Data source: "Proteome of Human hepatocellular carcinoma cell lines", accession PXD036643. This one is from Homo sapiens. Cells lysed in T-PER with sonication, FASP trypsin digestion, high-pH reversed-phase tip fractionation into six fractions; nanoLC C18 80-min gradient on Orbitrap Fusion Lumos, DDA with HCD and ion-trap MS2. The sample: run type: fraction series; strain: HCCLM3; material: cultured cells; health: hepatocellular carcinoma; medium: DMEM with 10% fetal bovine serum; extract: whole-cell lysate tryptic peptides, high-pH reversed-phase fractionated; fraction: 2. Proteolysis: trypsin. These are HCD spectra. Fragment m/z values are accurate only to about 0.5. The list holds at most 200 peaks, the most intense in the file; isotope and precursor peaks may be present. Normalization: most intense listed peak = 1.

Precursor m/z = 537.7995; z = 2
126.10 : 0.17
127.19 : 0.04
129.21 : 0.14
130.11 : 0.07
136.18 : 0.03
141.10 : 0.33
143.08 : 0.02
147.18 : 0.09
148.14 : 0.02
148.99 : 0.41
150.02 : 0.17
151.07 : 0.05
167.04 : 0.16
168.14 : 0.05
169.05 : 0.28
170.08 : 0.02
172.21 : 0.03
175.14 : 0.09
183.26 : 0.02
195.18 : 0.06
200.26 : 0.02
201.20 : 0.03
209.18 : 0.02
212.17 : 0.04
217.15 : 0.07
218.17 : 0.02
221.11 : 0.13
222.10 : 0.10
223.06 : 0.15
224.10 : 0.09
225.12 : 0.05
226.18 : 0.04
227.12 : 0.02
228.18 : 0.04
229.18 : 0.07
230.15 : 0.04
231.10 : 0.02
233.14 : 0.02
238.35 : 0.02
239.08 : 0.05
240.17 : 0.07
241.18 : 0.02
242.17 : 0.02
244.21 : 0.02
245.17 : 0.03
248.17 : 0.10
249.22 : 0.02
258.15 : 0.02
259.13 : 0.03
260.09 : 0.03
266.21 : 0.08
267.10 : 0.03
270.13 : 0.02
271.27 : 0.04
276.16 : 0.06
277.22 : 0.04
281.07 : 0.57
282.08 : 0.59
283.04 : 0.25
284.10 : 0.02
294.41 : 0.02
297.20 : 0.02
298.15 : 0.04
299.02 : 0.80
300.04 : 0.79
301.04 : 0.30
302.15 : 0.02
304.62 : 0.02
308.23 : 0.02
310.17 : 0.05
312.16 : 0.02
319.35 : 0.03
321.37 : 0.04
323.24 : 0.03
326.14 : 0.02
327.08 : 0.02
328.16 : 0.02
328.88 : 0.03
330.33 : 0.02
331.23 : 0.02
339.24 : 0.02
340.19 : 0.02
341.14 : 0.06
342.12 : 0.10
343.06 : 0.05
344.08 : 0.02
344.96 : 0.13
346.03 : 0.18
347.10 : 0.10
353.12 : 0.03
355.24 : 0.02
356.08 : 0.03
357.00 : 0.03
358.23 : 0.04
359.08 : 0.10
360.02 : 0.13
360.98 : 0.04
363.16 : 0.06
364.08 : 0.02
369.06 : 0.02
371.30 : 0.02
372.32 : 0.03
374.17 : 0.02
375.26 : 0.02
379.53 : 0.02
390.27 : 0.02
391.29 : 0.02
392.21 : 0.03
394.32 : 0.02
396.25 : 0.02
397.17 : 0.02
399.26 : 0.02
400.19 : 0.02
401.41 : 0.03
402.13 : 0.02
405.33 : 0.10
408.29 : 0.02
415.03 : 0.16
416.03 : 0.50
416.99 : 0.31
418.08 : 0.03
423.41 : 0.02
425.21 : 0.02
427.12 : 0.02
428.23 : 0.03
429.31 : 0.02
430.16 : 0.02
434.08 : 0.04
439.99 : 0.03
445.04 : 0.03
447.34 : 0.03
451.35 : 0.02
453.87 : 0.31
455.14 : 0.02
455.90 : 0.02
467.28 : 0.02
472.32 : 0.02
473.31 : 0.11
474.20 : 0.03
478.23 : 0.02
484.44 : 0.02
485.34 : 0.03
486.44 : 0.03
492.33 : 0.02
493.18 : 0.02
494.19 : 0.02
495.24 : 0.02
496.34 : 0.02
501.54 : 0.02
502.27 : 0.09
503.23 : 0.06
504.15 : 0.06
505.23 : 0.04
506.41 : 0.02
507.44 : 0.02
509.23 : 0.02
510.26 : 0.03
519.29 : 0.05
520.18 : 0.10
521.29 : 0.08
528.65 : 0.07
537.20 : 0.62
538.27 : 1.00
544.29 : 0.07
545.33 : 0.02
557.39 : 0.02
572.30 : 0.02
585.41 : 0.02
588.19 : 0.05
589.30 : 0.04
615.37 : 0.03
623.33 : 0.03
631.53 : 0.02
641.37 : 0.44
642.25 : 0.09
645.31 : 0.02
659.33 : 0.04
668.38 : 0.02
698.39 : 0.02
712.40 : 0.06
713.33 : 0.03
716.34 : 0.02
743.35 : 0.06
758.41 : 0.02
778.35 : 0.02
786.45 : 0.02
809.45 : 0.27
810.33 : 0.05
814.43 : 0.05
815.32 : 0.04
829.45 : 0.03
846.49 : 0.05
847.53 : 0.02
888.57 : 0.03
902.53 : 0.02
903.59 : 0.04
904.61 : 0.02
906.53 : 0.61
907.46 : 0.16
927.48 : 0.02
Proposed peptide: APPPAPPQATK (firm, 99%)
Molecular formula: C49H79N13O14; Calculated mass: 1073.5869 Da; Error: -2.3 ppm; Share of listed intensity explained: 21%; Cleavages seen: 8 of 10; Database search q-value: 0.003; Species: Homo sapiens; Neutral mass: 1073.584 Da; Specificity: one end was not made by the enzyme
Interpreted peaks:
129.21: y(1)-H2O
141.10: a(2)
147.18: y(1)
169.05: b(2)
248.17: y(2) or b(3)-H2O
266.21: b(3)
363.16: b(4)
405.33: y(8)^2
447.34: y(4)
453.87: y(9)^2
502.27: y(10)^2
528.65: precursor-H2O^2
544.29: y(5)
545.33: y(5) iso1
641.37: y(6)
642.25: y(6) iso1
809.45: y(8)
906.53: y(9)
907.46: y(9) iso1